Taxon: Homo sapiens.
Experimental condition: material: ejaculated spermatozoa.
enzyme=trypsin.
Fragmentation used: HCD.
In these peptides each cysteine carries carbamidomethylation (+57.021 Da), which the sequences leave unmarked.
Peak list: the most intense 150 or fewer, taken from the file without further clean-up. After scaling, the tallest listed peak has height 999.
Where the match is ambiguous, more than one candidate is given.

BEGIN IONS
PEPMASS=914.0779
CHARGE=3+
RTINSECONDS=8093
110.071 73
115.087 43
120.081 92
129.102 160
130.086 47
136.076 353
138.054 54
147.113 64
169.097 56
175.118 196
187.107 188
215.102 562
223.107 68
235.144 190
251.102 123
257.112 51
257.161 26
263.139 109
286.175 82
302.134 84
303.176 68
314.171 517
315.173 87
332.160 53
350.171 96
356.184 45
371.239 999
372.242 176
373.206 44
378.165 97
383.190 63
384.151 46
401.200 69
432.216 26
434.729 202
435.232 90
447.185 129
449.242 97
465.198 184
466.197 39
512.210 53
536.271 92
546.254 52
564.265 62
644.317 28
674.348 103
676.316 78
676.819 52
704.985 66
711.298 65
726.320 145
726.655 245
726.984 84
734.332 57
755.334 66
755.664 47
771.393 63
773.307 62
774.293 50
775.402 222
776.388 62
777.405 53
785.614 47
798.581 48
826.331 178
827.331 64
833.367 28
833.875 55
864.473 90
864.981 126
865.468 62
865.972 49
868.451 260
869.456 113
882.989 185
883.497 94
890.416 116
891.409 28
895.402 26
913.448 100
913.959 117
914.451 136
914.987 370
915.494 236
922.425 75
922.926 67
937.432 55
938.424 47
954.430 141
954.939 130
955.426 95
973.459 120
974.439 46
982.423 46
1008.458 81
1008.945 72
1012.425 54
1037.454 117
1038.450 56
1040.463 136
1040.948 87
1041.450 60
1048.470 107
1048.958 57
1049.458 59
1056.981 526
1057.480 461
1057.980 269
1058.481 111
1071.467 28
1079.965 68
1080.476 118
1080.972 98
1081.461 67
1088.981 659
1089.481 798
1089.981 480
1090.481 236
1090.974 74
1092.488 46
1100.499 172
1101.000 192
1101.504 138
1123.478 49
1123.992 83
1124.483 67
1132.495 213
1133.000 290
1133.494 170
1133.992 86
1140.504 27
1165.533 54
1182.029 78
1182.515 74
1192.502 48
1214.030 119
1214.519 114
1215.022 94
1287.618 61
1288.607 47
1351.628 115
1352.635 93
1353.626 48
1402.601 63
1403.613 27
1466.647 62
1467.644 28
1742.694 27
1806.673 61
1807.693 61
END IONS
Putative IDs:
* VDVYSPGDNQAQDWKM[Oxidation]DTSTDPVR (confidence 99%)
Monoisotopic mass: 2739.2082 Da | Precursor mass error: +1.3 ppm | Share of listed intensity explained: 60% | Organism: Homo sapiens | Order not shown by the fragments: V1-D2, P6-D8, N9-Q12, W14-K15, D17-T18, S19-D21, P22-V23
Explained peaks: 175.12 [y1+], 371.24 [y3+], 674.35 [y6+], 890.42 [y8+], 1037.45 [y9+], 1351.63 [y11+], 676.32 [y11++], 1466.65 [y12+], 954.43 [y16++], 1088.98 [y19++], 1132.50 [y20++], 1214.03 [y21++], 215.10 [b2+], 314.17 [b3+], 564.27 [b5+], 833.37 [b8+], 257.16 [y2-NH3+], 973.46 [y9-CH4SO+], 644.32 [y11-CH4SO++], 922.43 [y16-CH4SO++], 1056.98 [y19-CH4SO++], 1079.97 [y19-H2O++], 1080.48 [y19-NH3++], 1100.50 [y20-CH4SO++], 1123.99 [y20-NH3++], 1182.03 [y21-CH4SO++], 546.25 [b5-H2O+], 187.11 [a2+], 286.18 [a3+], 536.27 [a5+], 223.11 [internal YS-CO], 235.14 [internal VY-CO], 251.10 [internal YS], 263.14 [internal VY], 332.16 [internal VYS-H2O], 350.17 [internal VYS], 378.17 [internal DVY], 384.15 [internal PGDN], 465.20 [internal DVYS], 512.21 [internal PGDNQ], 136.08 [imm. Y], 315.17 [b3+ M+1], 372.24 [y3+ M+1], 466.20 [internal DVYS M+1], 676.82 [y11++ M+1], 922.93 [y16-CH4SO++ M+1], 954.94 [y16++ M+1], 1038.45 [y9+ M+1], 1057.48 [y19-CH4SO++ M+1], 1057.98 [y19-CH4SO++ M+2], 1058.48 [y19-CH4SO++ M+3], 1080.97 [y19-NH3++ M+1], 1089.48 [y19++ M+1], 1089.98 [y19++ M+2], 1090.48 [y19++ M+3], 1101.00 [y20-CH4SO++ M+1], 1101.50 [y20-CH4SO++ M+2], 1133.00 [y20++ M+1], 1133.49 [y20++ M+2], 1133.99 [y20++ M+3], 1352.64 [y11+ M+1], 1467.64 [y12+ M+1]